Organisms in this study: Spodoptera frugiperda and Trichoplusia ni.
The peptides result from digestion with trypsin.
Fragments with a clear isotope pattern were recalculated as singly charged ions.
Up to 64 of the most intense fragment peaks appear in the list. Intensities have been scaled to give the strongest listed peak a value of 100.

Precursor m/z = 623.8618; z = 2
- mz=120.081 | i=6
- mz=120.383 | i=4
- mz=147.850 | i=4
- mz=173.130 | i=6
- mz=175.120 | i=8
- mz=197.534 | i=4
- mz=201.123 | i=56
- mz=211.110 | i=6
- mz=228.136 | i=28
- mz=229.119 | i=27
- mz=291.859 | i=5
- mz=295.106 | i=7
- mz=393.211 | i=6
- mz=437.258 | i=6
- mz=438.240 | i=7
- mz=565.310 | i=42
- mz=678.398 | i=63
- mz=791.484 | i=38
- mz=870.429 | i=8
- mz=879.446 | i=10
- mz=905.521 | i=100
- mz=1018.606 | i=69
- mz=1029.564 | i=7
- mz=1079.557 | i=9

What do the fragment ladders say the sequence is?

Converting the precursor at m/z 623.8618 (2+) to neutral mass gives 1245.709 Da.

y ladder, starting at 19.018 for water plus a proton, read from the C-terminus:
y1 175.120: +156.102 = R
y3 437.258: +262.138 = a mass that would fit V + Y
y4 565.310: +128.052 = Q
y5 678.398: +113.088 = L/I
y6 791.484: +113.086 = L/I
y7 905.521: +114.037 = N
y8 1018.606: +113.085 = L/I
Difference between MH+ and the last y ion: 228.11 = a mass that would fit D + L/I, or E + V, or M + P

So far the sequence reads [228.11 Da]LNLLQ[262.138 Da]R, with masses in place of the unread parts. L stands for leucine or isoleucine, which have the same mass.

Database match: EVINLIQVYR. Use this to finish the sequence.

EV weighs 228.111, for the gap of 228.11.
VY weighs 262.132, for the gap of 262.138.
Peptide mass: 1245.708 Da (calculated).

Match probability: 0.99
Peak identities:
y7	905.521
y8	1018.606
y5	678.398
a2	201.123
y4	565.310
y6	791.484
internal-IN	228.136
b2	229.119
y1	175.120
b4-18	438.240
b2-18	211.110
y3	437.258